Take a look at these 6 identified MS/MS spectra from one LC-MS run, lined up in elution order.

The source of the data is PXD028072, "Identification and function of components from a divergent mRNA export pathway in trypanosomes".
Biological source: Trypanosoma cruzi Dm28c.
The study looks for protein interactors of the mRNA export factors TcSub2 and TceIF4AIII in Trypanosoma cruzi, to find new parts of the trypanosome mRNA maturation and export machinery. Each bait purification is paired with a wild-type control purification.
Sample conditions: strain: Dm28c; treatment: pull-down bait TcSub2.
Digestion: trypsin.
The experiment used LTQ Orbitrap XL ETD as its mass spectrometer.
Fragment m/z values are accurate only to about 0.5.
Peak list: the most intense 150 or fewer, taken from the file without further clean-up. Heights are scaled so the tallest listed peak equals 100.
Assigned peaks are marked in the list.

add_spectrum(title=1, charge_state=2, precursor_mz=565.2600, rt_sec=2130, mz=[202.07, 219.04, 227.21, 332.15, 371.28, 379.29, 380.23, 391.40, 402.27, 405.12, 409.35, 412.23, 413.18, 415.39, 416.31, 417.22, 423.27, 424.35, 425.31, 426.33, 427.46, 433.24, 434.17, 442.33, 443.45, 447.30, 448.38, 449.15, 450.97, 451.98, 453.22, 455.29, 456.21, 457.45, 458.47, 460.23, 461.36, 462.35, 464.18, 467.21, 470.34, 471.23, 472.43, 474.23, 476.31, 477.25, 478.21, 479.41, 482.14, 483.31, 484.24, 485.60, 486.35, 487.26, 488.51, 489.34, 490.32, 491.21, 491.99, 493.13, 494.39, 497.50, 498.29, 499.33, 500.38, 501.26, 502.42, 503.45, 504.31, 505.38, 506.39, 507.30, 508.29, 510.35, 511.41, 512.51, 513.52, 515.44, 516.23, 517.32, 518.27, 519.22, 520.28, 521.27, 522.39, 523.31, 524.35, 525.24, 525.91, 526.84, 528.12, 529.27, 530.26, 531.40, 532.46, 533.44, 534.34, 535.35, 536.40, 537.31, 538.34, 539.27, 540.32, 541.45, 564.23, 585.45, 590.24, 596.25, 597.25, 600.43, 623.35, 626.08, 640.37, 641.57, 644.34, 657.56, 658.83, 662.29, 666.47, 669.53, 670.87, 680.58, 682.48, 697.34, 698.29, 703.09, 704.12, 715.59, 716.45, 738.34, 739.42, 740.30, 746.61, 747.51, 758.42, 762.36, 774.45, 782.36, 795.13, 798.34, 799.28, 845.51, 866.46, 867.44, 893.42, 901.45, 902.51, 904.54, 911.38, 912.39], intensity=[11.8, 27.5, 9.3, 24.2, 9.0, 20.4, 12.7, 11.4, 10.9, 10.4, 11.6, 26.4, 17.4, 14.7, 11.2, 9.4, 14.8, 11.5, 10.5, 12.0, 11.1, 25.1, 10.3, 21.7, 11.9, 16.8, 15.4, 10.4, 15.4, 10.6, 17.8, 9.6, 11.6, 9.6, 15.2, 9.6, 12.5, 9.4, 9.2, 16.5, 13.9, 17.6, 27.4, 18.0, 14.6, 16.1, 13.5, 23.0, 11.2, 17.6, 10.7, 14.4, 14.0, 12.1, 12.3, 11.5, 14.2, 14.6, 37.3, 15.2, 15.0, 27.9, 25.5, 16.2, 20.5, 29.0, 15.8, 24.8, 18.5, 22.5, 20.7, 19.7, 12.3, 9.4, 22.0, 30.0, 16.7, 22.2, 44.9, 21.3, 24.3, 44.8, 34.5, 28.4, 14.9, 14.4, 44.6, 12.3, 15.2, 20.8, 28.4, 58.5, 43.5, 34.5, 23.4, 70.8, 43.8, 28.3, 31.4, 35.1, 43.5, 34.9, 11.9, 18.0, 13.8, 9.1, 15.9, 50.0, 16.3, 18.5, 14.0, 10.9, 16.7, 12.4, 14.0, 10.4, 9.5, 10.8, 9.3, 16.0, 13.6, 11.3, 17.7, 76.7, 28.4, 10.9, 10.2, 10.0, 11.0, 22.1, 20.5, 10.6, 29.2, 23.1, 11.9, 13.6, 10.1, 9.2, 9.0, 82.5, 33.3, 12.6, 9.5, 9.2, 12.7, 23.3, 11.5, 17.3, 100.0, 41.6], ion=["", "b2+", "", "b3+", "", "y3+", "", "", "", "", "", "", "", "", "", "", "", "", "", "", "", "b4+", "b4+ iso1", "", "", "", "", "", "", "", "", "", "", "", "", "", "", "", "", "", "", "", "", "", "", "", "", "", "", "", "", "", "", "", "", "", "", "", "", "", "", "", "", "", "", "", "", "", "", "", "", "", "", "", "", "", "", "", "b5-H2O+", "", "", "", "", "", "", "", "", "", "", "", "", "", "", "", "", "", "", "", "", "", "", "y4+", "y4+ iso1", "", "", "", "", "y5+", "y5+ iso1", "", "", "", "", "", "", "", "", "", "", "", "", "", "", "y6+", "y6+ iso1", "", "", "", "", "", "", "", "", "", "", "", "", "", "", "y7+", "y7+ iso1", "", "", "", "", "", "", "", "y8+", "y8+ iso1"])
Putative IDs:
#1 AM[Oxidation]LTTGC[Carbamidomethyl]GFR, 99%
Modified residues: oxidation on M2 and carbamidomethylation on C7
Bonds covered: 6 of 9
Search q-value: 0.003
Organism: Trypanosoma cruzi

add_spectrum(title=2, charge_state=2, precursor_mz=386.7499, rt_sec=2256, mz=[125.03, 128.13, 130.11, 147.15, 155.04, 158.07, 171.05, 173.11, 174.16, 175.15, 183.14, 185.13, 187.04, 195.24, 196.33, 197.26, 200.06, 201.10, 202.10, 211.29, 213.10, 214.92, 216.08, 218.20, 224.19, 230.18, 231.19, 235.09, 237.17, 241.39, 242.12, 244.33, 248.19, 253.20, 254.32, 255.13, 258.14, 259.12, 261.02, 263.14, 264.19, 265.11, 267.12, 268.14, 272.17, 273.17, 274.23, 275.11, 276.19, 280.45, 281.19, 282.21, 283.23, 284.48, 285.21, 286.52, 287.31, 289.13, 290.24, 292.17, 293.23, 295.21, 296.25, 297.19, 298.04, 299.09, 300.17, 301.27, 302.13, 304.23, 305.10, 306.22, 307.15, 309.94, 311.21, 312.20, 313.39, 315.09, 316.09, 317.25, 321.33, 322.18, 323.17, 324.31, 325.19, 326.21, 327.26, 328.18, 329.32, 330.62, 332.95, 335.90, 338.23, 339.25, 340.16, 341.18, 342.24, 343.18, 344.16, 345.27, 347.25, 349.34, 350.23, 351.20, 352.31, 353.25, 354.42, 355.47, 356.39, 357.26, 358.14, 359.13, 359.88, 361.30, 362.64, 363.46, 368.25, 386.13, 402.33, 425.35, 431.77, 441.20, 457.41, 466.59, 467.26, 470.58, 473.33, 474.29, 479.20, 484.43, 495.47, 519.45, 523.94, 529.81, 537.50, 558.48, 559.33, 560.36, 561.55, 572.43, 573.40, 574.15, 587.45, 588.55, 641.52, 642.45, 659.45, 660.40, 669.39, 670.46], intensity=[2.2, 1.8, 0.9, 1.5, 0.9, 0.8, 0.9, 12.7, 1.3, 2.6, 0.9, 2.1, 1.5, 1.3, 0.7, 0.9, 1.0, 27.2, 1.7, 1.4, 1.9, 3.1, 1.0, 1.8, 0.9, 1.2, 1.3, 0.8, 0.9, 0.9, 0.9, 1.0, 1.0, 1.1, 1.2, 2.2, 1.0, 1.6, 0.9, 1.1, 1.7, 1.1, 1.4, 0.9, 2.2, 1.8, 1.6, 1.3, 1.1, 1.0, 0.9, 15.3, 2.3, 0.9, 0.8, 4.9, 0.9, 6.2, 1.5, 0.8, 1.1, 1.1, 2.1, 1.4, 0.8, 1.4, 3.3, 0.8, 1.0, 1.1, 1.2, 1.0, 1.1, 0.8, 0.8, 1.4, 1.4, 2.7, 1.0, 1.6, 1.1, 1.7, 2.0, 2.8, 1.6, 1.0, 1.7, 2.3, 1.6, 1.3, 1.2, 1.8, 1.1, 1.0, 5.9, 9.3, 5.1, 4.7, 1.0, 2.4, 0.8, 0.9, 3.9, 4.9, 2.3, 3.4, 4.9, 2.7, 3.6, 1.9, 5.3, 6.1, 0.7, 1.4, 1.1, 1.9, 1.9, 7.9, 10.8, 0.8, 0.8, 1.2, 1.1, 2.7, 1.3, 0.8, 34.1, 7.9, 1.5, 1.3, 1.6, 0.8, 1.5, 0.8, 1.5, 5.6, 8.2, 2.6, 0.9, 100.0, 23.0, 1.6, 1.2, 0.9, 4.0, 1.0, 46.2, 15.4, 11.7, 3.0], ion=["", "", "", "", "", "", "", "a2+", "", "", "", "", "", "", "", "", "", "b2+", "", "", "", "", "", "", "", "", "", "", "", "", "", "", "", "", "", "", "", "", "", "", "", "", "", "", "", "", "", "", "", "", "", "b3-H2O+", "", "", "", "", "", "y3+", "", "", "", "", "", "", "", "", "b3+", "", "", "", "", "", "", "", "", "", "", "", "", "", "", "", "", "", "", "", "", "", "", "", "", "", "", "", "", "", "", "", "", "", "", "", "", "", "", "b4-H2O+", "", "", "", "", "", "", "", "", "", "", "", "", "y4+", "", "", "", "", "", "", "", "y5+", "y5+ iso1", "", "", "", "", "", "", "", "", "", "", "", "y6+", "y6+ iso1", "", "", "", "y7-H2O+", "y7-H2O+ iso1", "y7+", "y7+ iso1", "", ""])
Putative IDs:
#1 ISVALAAK, 99%
Modified residues: none
Bonds covered: 5 of 7
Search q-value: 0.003
Organism: Trypanosoma cruzi

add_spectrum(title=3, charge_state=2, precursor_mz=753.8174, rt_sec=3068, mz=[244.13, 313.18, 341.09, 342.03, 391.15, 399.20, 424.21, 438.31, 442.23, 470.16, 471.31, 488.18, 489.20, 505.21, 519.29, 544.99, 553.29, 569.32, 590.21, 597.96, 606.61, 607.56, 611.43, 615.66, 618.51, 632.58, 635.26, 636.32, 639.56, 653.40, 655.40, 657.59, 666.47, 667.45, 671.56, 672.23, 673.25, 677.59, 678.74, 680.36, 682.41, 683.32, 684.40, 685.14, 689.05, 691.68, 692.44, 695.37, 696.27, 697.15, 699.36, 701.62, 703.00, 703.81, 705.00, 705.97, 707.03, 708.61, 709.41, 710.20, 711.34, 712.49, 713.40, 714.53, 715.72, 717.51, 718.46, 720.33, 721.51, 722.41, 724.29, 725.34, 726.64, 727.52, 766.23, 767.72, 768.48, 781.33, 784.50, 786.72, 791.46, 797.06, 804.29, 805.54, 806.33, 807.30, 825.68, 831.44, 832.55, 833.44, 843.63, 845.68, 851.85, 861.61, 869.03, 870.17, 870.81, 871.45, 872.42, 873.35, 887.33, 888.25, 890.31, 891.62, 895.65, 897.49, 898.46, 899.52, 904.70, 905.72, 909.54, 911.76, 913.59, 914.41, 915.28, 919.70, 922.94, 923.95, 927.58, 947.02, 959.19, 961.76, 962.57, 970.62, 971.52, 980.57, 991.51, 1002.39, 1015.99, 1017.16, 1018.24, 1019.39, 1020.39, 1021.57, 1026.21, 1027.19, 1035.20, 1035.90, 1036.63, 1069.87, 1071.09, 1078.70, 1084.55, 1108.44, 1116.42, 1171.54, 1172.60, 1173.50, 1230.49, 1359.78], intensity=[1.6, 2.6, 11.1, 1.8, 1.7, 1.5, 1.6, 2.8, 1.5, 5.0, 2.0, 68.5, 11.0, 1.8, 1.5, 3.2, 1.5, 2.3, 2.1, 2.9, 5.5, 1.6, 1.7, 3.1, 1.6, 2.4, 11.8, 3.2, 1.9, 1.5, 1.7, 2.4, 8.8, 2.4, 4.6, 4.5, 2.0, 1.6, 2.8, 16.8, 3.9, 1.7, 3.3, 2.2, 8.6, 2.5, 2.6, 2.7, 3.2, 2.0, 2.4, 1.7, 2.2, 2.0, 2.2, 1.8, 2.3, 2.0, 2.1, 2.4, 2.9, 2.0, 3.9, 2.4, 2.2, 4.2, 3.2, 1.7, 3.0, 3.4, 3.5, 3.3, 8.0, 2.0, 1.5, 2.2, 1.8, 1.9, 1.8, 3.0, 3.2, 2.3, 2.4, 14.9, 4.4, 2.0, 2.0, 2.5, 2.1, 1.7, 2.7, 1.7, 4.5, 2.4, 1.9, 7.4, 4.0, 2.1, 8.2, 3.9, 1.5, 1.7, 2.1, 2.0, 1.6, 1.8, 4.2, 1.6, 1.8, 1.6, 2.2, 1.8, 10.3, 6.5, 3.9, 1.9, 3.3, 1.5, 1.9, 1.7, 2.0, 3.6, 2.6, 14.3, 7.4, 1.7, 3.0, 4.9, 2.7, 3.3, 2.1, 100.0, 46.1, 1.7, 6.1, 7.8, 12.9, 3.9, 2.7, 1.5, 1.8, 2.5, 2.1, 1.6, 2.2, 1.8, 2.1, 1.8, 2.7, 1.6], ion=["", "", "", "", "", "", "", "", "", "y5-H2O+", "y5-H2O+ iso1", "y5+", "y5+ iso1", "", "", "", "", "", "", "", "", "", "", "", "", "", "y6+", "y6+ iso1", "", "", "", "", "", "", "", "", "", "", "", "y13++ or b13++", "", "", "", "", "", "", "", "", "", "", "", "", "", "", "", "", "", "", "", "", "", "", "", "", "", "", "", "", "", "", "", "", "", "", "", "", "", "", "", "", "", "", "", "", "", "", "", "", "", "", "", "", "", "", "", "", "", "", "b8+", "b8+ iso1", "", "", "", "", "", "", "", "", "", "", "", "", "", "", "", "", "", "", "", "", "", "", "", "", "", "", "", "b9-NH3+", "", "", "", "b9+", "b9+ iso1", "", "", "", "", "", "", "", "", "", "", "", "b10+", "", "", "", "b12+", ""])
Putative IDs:
#1 FGGHPDNFFPGGEE, 90%
Modified residues: none
Bonds covered: 4 of 13
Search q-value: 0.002

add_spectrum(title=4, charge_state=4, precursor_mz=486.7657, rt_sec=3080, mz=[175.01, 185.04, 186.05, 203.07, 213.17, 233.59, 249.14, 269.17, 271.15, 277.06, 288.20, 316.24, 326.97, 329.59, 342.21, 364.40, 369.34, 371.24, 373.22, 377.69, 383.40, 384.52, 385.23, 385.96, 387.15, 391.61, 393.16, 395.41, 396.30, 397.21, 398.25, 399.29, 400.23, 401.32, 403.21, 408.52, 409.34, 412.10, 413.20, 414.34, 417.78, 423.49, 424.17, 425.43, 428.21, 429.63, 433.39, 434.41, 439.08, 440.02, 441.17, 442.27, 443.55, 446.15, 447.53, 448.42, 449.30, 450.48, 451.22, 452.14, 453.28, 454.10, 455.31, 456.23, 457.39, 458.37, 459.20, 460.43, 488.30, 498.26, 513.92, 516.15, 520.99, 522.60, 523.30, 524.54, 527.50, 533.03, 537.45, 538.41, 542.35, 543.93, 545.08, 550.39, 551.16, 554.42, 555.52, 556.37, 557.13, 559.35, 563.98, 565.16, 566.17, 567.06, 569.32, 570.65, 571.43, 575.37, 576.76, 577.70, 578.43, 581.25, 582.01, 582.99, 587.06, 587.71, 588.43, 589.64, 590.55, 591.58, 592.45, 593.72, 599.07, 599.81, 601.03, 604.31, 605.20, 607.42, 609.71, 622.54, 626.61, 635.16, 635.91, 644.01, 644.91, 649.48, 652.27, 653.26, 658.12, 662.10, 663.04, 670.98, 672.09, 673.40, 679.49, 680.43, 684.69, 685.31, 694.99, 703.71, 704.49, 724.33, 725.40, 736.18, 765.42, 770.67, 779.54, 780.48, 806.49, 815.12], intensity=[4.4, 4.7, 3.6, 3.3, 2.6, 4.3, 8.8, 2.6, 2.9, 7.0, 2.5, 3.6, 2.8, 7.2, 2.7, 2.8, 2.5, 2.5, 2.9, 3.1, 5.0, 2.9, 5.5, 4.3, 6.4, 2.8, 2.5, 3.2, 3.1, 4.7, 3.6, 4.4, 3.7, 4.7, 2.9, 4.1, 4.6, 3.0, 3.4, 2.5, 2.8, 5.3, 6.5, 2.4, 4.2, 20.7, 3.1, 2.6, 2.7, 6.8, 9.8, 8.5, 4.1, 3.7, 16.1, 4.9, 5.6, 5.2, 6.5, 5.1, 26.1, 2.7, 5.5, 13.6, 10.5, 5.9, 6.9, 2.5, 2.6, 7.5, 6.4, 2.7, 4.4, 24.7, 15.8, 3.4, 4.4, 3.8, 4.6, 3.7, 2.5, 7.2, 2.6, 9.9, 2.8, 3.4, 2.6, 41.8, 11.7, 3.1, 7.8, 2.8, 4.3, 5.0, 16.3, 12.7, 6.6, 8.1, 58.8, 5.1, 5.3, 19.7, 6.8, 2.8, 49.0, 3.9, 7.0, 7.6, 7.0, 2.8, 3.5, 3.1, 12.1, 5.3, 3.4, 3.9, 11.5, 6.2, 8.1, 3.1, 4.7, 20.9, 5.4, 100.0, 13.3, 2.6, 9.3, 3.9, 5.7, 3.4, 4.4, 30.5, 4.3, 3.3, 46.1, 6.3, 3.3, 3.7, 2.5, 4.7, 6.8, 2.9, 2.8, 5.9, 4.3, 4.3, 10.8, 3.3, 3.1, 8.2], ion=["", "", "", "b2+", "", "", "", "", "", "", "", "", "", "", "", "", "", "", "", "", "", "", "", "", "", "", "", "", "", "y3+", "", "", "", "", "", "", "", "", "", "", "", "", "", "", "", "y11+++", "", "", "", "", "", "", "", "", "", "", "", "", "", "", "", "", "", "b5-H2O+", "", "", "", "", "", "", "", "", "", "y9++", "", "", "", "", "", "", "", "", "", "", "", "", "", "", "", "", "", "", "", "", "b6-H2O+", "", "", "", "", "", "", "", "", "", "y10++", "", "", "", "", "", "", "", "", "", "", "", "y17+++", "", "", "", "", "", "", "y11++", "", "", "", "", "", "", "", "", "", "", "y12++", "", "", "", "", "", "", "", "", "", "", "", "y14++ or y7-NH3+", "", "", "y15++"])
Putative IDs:
#1 MALASLANQFTVGKDHLK, 99%
Modified residues: none
Bonds covered: 8 of 17
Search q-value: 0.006
Organism: Trypanosoma cruzi

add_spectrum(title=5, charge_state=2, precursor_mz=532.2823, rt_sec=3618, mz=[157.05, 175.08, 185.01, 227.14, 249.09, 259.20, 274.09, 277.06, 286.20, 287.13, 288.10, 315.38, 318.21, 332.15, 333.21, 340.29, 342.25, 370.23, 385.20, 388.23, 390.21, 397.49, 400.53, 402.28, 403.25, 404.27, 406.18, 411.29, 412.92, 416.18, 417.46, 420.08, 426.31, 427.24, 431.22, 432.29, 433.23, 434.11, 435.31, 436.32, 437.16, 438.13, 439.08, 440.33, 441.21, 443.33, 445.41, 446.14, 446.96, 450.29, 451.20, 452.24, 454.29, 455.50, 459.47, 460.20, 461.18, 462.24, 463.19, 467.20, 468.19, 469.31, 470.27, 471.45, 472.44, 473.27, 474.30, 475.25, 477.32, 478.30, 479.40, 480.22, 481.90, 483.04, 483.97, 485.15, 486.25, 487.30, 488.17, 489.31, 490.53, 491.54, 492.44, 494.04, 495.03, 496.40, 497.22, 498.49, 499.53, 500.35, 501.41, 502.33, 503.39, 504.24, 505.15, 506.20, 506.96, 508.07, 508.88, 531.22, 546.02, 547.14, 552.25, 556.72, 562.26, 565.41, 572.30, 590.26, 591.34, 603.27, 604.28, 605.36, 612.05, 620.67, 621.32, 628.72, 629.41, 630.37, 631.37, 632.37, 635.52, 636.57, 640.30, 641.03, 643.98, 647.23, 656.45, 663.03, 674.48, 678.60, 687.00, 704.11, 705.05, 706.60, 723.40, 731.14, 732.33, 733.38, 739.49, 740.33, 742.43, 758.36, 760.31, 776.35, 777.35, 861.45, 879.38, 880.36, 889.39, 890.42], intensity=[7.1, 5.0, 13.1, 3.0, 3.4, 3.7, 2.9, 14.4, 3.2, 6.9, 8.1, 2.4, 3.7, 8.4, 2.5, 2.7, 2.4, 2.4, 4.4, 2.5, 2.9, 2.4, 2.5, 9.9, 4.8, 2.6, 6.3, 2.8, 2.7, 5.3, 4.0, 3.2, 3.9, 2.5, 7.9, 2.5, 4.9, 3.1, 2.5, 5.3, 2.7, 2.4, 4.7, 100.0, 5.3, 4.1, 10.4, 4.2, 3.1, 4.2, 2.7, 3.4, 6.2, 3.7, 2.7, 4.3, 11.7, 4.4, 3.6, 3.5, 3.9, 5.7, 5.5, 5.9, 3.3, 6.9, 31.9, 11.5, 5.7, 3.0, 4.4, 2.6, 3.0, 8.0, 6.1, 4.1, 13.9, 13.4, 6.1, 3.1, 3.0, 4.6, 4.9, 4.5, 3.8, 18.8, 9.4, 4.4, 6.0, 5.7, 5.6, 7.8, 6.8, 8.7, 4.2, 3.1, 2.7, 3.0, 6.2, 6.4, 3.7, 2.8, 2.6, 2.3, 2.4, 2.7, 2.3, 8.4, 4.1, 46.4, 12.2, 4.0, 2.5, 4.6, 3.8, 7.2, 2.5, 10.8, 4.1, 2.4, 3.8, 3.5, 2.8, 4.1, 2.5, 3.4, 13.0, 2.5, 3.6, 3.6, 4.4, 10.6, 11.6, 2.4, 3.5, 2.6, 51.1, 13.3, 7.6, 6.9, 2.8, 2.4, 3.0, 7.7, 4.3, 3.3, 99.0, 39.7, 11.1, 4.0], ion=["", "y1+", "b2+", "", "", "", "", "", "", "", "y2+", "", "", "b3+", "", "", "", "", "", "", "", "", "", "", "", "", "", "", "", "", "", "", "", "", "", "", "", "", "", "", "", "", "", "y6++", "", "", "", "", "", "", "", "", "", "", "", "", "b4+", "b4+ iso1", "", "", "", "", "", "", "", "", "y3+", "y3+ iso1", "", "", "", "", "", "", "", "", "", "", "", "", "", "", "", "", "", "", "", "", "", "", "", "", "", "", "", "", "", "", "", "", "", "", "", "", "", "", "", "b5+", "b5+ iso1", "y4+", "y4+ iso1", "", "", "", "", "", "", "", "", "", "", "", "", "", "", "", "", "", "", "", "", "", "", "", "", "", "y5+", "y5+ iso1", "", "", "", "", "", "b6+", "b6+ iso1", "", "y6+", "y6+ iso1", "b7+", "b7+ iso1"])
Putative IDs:
#1 ALFEEWIR, 99%
Modified residues: none
Bonds covered: 6 of 7
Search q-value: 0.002

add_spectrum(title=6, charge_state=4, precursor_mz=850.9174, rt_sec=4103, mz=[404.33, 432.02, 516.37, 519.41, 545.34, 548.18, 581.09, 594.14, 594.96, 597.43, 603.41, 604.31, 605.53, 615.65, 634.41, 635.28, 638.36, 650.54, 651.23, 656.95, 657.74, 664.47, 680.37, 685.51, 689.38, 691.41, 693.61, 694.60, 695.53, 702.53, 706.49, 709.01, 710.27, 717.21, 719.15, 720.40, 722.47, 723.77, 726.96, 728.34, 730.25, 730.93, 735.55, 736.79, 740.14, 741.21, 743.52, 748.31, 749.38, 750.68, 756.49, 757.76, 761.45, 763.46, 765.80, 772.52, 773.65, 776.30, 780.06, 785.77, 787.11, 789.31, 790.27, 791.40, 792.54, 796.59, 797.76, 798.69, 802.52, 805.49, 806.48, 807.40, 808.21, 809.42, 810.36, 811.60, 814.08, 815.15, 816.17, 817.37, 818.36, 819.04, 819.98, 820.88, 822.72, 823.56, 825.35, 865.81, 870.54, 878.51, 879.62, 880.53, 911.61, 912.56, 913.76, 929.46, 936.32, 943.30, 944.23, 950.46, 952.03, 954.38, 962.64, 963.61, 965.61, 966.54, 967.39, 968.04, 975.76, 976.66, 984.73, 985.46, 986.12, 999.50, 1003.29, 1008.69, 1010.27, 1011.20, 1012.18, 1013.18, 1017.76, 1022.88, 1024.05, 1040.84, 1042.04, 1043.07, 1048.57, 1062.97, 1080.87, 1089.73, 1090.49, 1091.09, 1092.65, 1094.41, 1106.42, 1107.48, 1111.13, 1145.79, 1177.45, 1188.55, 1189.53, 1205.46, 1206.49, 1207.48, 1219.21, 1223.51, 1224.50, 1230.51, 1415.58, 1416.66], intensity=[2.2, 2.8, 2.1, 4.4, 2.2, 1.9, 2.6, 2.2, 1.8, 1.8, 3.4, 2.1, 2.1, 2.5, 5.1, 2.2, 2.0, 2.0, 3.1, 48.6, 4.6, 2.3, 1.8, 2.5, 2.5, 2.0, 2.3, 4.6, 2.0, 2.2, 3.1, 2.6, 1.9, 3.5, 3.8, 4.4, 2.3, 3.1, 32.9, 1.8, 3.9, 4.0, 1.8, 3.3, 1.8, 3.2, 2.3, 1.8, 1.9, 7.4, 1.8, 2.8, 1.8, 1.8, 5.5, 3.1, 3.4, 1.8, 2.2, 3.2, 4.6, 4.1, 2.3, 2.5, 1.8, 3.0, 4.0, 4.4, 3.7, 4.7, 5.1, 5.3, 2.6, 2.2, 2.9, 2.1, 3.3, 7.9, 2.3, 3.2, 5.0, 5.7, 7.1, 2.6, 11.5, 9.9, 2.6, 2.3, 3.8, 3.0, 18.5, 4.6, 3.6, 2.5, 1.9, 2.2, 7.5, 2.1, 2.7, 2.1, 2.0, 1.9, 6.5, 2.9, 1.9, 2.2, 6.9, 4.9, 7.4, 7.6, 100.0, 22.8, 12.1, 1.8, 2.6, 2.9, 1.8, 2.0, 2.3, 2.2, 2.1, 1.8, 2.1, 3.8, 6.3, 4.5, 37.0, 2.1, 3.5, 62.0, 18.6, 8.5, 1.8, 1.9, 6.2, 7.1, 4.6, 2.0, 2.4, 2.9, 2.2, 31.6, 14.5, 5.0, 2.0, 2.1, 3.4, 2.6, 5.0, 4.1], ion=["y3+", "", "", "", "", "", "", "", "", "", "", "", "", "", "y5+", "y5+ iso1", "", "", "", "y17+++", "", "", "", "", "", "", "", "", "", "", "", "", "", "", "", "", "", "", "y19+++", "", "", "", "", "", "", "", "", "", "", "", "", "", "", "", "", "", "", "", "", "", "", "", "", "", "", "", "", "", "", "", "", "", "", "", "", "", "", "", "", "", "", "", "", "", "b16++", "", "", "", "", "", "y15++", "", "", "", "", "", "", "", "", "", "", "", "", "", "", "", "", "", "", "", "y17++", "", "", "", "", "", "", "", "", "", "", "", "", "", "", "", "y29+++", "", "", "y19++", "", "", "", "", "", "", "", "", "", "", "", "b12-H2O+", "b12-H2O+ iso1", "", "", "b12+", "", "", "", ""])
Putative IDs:
#1 EEGGENNLHSGVPLPLLNAMVHELTDDDKTR, 99%
Modified residues: none
Bonds covered: 6 of 30
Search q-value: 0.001
Organism: Trypanosoma cruzi